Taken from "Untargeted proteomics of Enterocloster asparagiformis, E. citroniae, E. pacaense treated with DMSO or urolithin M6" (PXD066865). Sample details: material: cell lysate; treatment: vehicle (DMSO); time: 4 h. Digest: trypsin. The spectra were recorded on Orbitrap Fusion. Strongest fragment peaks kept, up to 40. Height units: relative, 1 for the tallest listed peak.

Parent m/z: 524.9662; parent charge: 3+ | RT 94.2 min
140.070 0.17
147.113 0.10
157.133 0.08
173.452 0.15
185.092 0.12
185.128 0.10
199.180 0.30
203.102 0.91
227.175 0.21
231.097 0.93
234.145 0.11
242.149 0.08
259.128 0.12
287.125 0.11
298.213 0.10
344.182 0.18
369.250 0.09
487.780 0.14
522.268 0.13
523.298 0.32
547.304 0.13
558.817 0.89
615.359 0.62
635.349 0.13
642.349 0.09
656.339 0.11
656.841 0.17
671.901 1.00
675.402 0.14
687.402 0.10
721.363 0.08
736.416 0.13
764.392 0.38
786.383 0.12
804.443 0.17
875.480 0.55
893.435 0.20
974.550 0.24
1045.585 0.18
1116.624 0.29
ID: TELIAAVAEKAELSK (almost certain)
Modified residues: none
Theoretical neutral mass: 1571.8770 Da
Error: -0.2 ppm
Measured neutral mass: 1571.877 Da
Order not shown by the fragments: A11-L13
Assigned peaks: 147.113 [y1] | 157.133 [internal IA-CO] | 185.128 [internal IA] | 199.180 [internal LI-CO] | 203.102 [a2] | 227.175 [internal LI] | 231.097 [b2] | 234.145 [y2] | 242.149 [internal AAV] | 298.213 [internal LIA] | 344.182 [b3] | 369.250 [internal LIAA] | 487.780 [y9++] | 523.298 [y10++] | 547.304 [y5] | 558.817 [y11++] | 615.359 [y12++] | 671.901 [y13++] | 675.402 [y6] | 736.416 [y14++] | 804.443 [y7] | 875.480 [y8] | 974.550 [y9] | 1045.585 [y10] | 1116.624 [y11]